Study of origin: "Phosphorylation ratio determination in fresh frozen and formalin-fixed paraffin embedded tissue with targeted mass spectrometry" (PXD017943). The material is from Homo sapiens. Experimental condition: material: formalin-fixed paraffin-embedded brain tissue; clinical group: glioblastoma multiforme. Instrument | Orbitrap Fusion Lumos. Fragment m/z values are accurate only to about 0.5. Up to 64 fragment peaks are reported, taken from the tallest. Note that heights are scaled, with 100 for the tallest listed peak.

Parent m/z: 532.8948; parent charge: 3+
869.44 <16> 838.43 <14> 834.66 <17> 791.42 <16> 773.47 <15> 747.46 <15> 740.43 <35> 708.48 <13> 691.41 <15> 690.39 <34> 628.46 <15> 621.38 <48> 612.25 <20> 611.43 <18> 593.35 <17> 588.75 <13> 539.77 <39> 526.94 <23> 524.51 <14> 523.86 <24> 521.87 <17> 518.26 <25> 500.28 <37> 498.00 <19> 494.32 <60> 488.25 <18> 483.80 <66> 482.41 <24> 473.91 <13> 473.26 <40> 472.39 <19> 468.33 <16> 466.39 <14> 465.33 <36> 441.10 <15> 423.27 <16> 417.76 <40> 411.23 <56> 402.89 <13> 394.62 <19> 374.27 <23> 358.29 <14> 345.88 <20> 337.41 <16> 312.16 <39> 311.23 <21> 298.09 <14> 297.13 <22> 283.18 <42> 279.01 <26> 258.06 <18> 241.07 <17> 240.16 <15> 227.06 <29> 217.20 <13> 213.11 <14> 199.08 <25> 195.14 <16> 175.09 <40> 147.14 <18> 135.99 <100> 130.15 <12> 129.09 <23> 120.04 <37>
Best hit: QEYDESGPS(+79.97)IVHR
How sure: probable
Molecular formula: C64H98N19O27P
Calculated monoisotopic mass: 1595.6617 Da
Error: +0.5 ppm
Explained intensity: 39%
Observed mass: 1595.663 Da
Ions assigned: 175.09 -> y1 +R, 312.16 -> y2 +H, 411.23 -> y3 +V, 524.51 -> y4 +I, 394.62 -> y6++ +PS(+79.97), 423.27 -> y7++ +G, 588.75 -> y10++ +DES, 258.06 -> b2 +QE, 593.35 -> y5-H3PO4, 417.76 -> y8-H3PO4++, 482.41 -> y9-H3PO4++, 539.77 -> y10-H3PO4++, 621.38 -> y11-H3PO4++, 240.16 -> b2-H2O, 241.07 -> b2-NH3, 518.26 -> b4-H2O, 488.25 -> b9-H3PO4++, 500.28 -> parent-H3PO4+++, 526.94 -> parent-H2O+++, 135.99 -> immonium Y